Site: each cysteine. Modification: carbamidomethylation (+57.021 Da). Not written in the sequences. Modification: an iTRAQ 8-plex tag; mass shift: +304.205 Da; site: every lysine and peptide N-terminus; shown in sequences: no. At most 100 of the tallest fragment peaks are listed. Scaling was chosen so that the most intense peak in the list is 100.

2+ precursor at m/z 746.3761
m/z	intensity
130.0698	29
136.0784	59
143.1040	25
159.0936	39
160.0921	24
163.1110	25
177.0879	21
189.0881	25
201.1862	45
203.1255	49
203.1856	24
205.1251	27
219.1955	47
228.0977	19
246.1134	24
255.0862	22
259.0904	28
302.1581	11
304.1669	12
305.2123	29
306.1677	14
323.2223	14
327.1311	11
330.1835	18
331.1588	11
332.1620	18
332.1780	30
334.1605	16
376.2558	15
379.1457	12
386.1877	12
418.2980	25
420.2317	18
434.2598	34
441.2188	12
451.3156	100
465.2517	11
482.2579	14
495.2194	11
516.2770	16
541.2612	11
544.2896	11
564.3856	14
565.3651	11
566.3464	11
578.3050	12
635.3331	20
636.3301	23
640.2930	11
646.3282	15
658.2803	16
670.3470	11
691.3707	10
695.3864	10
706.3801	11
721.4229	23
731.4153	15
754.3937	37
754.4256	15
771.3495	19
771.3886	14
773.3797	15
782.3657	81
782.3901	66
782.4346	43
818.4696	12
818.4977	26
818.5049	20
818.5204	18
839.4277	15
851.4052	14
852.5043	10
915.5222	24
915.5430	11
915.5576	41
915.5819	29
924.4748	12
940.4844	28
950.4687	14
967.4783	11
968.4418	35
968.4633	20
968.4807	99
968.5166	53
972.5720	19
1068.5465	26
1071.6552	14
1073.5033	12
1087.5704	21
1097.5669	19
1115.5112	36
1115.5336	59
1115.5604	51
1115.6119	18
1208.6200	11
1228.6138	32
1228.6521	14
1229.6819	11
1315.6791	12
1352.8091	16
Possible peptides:
- EGSGFWFLSTG | confident
Mods: only the fixed ones
Calculated mass: 1490.7348 Da
Intensity explained: 20%
Peptide ends: one end was not made by the enzyme
Residues the ladder does not order: G2-S3, T10-G11
Labelled peaks: 177.0879 -> y2; 434.2598 -> b1; 578.3050 -> b3; 635.3331 -> b4; 782.3901 -> b5; 968.4807 -> b6; 1115.5336 -> b7; 1228.6138 -> b8; 1315.6791 -> b9; 950.4687 -> b6-H2O; 940.4844 -> a6; 159.0936 -> imm W; 305.2123 -> tag ion

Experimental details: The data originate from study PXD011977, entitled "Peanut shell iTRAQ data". The sample is from Arachis hypogaea. Digest: trypsin. The experiment used TripleTOF 5600 as its mass spectrometer.